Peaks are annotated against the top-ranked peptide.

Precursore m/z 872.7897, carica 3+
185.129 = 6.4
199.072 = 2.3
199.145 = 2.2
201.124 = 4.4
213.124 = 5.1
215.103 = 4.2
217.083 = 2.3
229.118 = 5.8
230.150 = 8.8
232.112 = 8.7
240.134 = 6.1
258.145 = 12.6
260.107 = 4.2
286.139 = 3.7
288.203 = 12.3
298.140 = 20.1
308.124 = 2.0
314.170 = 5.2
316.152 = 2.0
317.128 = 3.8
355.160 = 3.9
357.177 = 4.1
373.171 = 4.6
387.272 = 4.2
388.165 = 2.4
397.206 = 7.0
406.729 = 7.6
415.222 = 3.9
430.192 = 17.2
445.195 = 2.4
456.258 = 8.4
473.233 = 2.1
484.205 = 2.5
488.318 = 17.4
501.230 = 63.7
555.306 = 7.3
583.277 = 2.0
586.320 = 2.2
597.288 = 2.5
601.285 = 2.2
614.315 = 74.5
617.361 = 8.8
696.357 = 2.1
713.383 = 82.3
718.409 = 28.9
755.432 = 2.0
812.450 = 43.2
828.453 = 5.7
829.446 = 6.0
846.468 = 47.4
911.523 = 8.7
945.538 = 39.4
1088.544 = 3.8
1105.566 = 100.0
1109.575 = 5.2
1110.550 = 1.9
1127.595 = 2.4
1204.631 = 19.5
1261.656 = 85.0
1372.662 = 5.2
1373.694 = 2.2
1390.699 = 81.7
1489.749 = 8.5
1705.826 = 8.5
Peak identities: 288.20 [y(2) +LR] | 387.27 [y(3) +V] | 488.32 [y(4) +T] | 617.36 [y(5) +E] | 718.41 [y(6) +T] | 846.47 [y(7) +Q] | 945.54 [y(8) +V] | 1105.57 [y(9) +C[+57.0215]] | 1204.63 [y(10) +V] | 1261.66 [y(11) +G] | 1390.70 [y(12) +E] | 258.15 [b(2) +[+57.0215]-VT] | 373.17 [b(3) +D] | 430.19 [b(4) +G] | 501.23 [b(5) +A] | 614.32 [b(6) +L] | 713.38 [b(7) +V] | 812.45 [b(8) +V] | 911.52 [b(9) +V] | 1127.60 [b(11) +DT] | 828.45 [y(7)-H2O] | 829.45 [y(7)-NH3] | 415.22 [y(7)-NH3++] | 1088.54 [y(9)-NH3] | 240.13 [b(2)-H2O] | 355.16 [b(3)-H2O] | 1109.58 [b(11)-H2O] | 230.15 [a(2)] | 473.23 [a(5)] | 586.32 [a(6)] | 185.13 [int AL] | 199.07 [int TD-H2O] | 199.15 [int VV] | 201.12 [int TV] | 215.10 [int VD] | 217.08 [int TD] | 229.12 [int VE] | 232.11 [int VC[+57.0215]-CO] | 260.11 [int VC[+57.0215]] | 286.14 [int VEG] | 298.14 [int VDT-H2O] | 314.17 [int VVD] | 316.15 [int VDT] | 317.13 [int GVC[+57.0215]] | 357.18 [int DGAL] | 388.17 [int C[+57.0215]VQ] | 445.20 [int DTVE]
Sequence: [+57.0215]-VTDGALVVVDTVEGVC[+57.0215]VQTETVLR
Match probability: 75%
Other possibilities: none found
Observed mass: 2615.347 Da

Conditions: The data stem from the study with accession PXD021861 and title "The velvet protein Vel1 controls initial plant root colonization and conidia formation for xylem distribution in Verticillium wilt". The sample under study is from Verticillium dahliae JR2. Conditions of this sample: strain: JR2; material: mycelium; medium: potato dextrose medium; time: 72 h growth; extract: GFP-Trap affinity pull-down. The digesting enzyme was trypsin. Measured on Q Exactive HF. These are deconvoluted peaks, so an ion of higher charge, the precursor included, can appear at its 1+ m/z.